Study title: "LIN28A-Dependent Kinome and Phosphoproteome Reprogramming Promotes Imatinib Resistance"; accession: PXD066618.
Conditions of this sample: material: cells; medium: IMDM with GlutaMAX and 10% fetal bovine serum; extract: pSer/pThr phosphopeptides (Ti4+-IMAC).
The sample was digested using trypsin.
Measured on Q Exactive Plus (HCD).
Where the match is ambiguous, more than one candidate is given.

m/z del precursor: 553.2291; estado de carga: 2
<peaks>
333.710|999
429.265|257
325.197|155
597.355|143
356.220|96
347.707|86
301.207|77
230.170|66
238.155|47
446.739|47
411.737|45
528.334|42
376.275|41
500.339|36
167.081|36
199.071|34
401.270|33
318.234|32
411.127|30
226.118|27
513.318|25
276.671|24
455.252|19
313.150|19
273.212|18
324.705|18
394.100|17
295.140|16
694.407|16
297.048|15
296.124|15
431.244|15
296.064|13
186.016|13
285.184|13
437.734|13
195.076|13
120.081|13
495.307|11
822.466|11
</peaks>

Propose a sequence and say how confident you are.
(tmt)-AQVS(ph)PQS(ph)
Assignment confidence: very strong, 99%
Other possibilities: none

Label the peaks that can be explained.
* 186.02 = y1
* 411.13 = y3
* 301.21 = b1
* 429.27 = b2
* 528.33 = b3
* 296.06 = y2-H2O
* 297.05 = y2-NH3
* 313.15 = y3-H3PO4
* 394.10 = y3-NH3
* 597.36 = b4-H3PO4
* 694.41 = b5-H3PO4
* 822.47 = b6-H3PO4
* 273.21 = a1
* 401.27 = a2
* 500.34 = a3
* 230.17 = intact tag